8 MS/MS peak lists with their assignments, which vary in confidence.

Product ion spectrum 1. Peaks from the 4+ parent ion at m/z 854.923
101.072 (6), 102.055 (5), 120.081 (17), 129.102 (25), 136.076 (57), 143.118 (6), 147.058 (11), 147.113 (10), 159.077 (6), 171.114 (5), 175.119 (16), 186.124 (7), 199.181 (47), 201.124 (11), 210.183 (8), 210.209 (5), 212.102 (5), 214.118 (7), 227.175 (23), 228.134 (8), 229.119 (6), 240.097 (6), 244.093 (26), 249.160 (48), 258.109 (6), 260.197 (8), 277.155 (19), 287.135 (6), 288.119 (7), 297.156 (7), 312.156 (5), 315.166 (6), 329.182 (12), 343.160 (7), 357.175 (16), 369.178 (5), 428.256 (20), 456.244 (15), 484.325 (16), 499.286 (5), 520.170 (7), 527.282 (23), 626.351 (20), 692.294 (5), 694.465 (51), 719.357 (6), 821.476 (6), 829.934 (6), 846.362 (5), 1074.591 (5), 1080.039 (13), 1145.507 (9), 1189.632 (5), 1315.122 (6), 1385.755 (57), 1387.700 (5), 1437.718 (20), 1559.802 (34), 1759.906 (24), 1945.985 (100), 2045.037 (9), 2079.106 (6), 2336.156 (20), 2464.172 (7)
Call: AGDLVAVSGMEDINVGETVC[+71.0371]PVDHQDPLPVLR
Match probability: 0.90
Protein match: Large ribosomal subunit assembly factor BipA (bipA, O07631)
Location: 272-303
Measured neutral mass: 3415.663 Da
Annotated peaks: 101.072 a2, 102.055 imm. E, 143.118 internal VA-CO, 171.114 internal VA, 175.119 y1, 186.124 internal NV-CO, 201.124 internal TV, 214.118 internal NV, 228.134 internal IN, 229.119 internal DL, 244.093 b3, 288.119 internal GET, 312.156 internal PVD, 315.166 internal AVSG, 329.182 a4, 343.160 internal DIN, 357.175 b4, 456.244 b5, 484.325 y4, 499.286 a6, 527.282 b6, 626.351 b7, 694.465 y6, 829.934 y14++, 1074.591 y9, 1080.039 y19++, 1145.507 b12, 1189.632 y10, 1315.122 y23-H2O++, 1385.755 y12, 1559.802 y13, 1759.906 y15, 1945.985 y17, 2045.037 y18

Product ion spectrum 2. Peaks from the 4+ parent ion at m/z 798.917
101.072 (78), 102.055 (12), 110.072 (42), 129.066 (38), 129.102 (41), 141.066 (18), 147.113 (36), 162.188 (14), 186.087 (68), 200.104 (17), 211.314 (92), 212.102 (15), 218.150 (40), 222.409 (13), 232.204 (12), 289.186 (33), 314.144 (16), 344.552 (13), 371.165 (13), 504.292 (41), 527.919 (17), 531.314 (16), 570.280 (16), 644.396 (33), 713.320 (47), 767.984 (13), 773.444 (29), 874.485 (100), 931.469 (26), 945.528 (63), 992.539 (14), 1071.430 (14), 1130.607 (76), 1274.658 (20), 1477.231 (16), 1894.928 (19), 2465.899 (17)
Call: RYALPNSEVMIHQPLGGAQGQATEIEIAAK
Match probability: 0.90
Modifications: none
Protein match: ATP-dependent Clp protease proteolytic subunit (clpP, P80244)
Location: 112-141
Measured neutral mass: 3191.639 Da
Annotated peaks: 101.072 imm. Q, 102.055 imm. E, 110.072 imm. H, 129.066 internal GA, 129.102 y1-H2O, 147.113 y1, 186.087 internal QG, 200.104 internal AQ, 212.102 internal PN, 218.150 y2, 289.186 y3, 314.144 internal QGQ, 504.292 b4, 531.314 y5, 644.396 y6, 773.444 y7, 874.485 y8, 931.469 b8, 945.528 y9, 1130.607 y11, 1274.658 b11

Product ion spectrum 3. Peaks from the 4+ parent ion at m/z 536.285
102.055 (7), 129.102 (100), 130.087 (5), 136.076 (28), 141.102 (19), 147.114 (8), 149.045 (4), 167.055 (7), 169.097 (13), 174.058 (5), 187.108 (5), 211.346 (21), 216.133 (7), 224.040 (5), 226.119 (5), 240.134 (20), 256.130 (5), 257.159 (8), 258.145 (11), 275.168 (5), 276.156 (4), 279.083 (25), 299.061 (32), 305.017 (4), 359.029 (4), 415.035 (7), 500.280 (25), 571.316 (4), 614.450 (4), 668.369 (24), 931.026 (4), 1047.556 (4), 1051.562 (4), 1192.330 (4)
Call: KQDVEAYEKPASKPAPQQK
Match probability: 0.90
Modifications: none
Protein match: Dihydrolipoyllysine-residue succinyltransferase component of 2-oxoglutarate dehydrogenase complex (odhB, P16263)
Location: 153-171
Measured neutral mass: 2141.111 Da
Annotated peaks: 102.055 imm. E, 129.102 y1-H2O, 130.087 y1-NH3, 136.076 imm. Y, 147.114 y1, 240.134 b2-NH3, 256.130 internal PAS, 257.159 b2, 258.145 y2-NH3, 275.168 y2, 500.280 y4, 571.316 y5, 668.369 y6

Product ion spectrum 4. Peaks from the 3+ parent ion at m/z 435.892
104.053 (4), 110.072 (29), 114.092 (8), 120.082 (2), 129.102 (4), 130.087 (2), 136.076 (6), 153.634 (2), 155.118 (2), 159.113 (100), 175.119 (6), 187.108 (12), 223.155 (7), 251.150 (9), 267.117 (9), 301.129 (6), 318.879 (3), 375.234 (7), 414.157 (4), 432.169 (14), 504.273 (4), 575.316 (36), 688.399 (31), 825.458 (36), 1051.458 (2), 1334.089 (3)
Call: SVMYHLAESLR
Match probability: 0.99
Modifications: none
Protein match: Methionine--tRNA ligase (metG, P37465)
Location: 458-468
Measured neutral mass: 1304.654 Da
Annotated peaks: 104.053 imm. M, 110.072 imm. H, 136.076 imm. Y, 159.113 a2, 175.119 y1, 187.108 b2, 223.155 internal HL-CO, 251.150 internal HL, 301.129 internal YH, 375.234 y3, 432.169 internal MYH, 504.273 y4, 575.316 y5, 688.399 y6, 825.458 y7

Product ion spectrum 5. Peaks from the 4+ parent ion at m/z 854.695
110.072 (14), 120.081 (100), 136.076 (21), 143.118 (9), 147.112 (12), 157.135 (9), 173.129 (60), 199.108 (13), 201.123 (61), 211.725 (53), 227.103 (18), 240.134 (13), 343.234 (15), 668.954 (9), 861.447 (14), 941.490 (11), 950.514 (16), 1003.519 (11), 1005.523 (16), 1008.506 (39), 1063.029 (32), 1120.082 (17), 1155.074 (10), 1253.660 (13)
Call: VTGLQAYGAFVALDEETQGLVHISEVTHGFVK
Match probability: 0.90
Modifications: none
Protein match: General stress protein 13 (yugI, P80870)
Location: 15-46
Measured neutral mass: 3414.751 Da
Annotated peaks: 110.072 imm. H, 120.081 imm. F, 136.076 imm. Y, 147.112 y1, 173.129 a2, 201.123 b2, 240.134 b3-H2O, 861.447 b9, 1003.519 y9, 1005.523 y18++, 1008.506 b10, 1063.029 y19++, 1253.660 y11

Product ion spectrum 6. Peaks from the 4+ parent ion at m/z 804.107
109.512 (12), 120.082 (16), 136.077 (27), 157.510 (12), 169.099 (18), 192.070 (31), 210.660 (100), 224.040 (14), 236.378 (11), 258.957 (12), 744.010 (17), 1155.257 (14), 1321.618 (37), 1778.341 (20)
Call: LGC[+71.0371]EVDFPEGQIC[+71.0371]C[+71.0371]GQPAYNSGYVHDAK
Match probability: 0.60
Measured neutral mass: 3212.399 Da
Annotated peaks: 120.082 imm. F, 136.077 imm. Y, 1321.618 y12

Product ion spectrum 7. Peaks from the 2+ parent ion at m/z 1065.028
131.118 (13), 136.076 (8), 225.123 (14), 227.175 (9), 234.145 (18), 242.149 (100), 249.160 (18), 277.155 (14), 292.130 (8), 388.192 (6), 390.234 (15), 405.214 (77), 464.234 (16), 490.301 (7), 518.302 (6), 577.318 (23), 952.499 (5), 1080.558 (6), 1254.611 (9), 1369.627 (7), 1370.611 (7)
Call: IQYILEDC[+71.0371]GADFILTESK
Match probability: 0.90
Protein match: Surfactin synthase subunit 1 (srfAA, P27206)
Location: 550-567
Measured neutral mass: 2128.041 Da
Annotated peaks: 136.076 imm. Y, 225.123 b2-NH3, 227.175 internal IL, 234.145 y2, 242.149 b2, 249.160 internal YI-CO, 277.155 internal YI, 292.130 internal QY, 388.192 b3-NH3, 405.214 b3, 464.234 y4, 490.301 a4, 518.302 b4, 577.318 y5, 952.499 y8, 1080.558 y10, 1254.611 y11, 1369.627 y12

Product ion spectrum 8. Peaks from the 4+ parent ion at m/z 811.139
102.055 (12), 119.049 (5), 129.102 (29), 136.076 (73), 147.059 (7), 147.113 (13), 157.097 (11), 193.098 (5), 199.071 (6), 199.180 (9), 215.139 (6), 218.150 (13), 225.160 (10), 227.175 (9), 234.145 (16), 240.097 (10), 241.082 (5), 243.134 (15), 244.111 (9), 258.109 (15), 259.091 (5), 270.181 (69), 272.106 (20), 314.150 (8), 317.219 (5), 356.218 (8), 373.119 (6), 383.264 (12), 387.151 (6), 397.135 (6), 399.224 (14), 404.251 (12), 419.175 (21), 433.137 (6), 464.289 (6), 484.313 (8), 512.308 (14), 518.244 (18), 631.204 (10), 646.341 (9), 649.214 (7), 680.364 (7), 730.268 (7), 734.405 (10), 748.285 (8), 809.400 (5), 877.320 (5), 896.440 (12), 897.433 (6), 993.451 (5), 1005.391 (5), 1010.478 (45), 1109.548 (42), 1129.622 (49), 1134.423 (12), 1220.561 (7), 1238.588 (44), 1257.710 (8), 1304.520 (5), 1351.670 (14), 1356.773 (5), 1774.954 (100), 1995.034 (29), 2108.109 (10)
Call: ESC[+71.0371]EEVEQELGYPC[+71.0371]FVKPANLGSSVGISK
Match probability: 0.90
Measured neutral mass: 3240.527 Da
Annotated peaks: 102.055 a1, 129.102 y1-H2O, 136.076 imm. Y, 147.113 y1, 157.097 internal VG, 199.071 b2-H2O, 215.139 internal EL-CO, 234.145 y2, 240.097 internal EQ-H2O, 241.082 internal EE-H2O, 243.134 internal EL, 244.111 internal PC[+71.0371]-CO, 258.109 internal EQ, 259.091 internal EE, 270.181 internal VGI, 272.106 internal PC[+71.0371], 373.119 b3-H2O, 387.151 internal EQE, 404.251 y4, 419.175 internal PC[+71.0371]F, 433.137 internal C[+71.0371]EE, 518.244 internal PC[+71.0371]FV, 631.204 b5-H2O, 646.341 internal PC[+71.0371]FVK, 649.214 b5, 730.268 b6-H2O, 734.405 y8, 748.285 b6, 877.320 b7, 1005.391 b8, 1129.622 y12, 1134.423 b9, 1257.710 y13, 1304.520 b11, 1356.773 y14, 1774.954 y17, 1995.034 y19, 2108.109 y20

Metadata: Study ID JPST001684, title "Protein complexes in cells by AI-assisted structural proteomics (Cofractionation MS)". The biological source of the sample is Bacillus subtilis subsp. subtilis str. 168. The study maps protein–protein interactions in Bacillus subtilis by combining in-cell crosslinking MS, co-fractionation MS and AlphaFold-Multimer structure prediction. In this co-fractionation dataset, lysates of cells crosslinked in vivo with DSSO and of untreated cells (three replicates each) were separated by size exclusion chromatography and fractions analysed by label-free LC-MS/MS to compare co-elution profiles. Digestion: trypsin. Spectra from Q Exactive.